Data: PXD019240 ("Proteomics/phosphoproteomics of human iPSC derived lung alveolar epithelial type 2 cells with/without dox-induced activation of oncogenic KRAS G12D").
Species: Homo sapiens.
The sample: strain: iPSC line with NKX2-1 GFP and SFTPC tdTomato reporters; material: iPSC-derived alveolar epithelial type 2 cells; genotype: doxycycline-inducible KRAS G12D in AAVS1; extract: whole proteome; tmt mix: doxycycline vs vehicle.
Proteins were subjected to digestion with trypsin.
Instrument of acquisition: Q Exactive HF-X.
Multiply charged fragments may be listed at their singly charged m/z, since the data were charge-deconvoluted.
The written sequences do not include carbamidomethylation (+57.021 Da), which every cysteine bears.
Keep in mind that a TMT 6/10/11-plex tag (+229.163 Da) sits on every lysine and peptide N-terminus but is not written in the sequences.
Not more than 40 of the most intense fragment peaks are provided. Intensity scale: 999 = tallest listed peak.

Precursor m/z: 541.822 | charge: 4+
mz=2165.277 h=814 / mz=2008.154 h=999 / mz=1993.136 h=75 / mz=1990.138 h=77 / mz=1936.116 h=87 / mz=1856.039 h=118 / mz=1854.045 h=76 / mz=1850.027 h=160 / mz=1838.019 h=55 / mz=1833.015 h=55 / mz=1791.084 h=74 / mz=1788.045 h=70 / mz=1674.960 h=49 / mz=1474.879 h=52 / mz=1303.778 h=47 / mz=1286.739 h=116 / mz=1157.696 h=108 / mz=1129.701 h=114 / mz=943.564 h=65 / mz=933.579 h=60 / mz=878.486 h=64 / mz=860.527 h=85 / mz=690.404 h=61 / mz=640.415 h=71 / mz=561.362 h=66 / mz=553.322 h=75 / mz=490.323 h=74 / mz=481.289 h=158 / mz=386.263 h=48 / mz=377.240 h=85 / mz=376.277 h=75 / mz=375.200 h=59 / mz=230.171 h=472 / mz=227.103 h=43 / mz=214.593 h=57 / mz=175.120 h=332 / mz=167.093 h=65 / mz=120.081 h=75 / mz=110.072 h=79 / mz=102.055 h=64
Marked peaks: y1 (175.120); y3 (375.200); y8 (1474.879); y10 (1674.960); y11 (1788.045); b1 (377.240); b2 (490.323); b3 (561.362); b4 (690.404); b7 (1303.778); imm(E) (102.055); imm(F) (120.081); intact tag (230.171)
Proposed peptides: {"FLAEQKQKEAER": "confident"}
Calculated monoisotopic mass: 2163.2620 Da
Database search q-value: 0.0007
Source protein: OTU domain-containing protein 7B (OTUD7B, Q6GQQ9)
Protein positions: 639-650
Measured neutral mass: 2163.259 Da
Residues whose order the peaks leave open: Q5-Q7, K8-E9, A10-E11